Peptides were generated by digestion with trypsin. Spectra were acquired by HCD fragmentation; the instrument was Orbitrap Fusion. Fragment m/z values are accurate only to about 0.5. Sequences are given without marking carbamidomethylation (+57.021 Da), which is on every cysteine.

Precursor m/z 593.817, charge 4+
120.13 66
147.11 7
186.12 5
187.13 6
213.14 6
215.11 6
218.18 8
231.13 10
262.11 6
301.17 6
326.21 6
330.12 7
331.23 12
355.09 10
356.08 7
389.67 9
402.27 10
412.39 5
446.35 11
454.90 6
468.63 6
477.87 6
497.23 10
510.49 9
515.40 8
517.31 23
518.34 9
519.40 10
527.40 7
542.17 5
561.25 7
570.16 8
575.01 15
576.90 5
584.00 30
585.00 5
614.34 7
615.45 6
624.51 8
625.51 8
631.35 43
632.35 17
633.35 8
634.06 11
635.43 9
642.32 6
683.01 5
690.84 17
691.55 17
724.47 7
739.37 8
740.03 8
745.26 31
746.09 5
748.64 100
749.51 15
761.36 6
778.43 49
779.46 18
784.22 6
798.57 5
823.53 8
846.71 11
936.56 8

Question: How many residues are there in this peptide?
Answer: Residues: 21.

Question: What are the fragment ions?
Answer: imm. F (120.13) | y1 (147.11) | y2 (218.18) | y3 (331.23) | y7++ or b10+++ (389.67) | b7++ (412.39) | y4 (446.35) | b4 (497.23) | y5 (517.31) | y5 13C (518.34) | b9++ (519.40) | b10-H2O++ (575.01) | b10++ (584.00) | y6-NH3 (614.34) | b11-H2O++ (624.51) | y6 (631.35) | y6 13C (632.35) | b12++ (690.84) | b6 (724.47) | b13-H2O++ or y20+++ (739.37) | b13++ (748.64) | y7-NH3 (761.36) | y7 (778.43) | y7 13C (779.46) | b7 (823.53) | b8 (936.56)

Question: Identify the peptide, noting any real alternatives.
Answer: RPQDKVVLTEVDDVFNADLAK (almost certain)

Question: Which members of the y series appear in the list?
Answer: y1, y2, y3, y4, y5, y6 and y7.

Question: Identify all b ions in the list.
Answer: b4, b6, b7, b8, b9, b10, b12 and b13.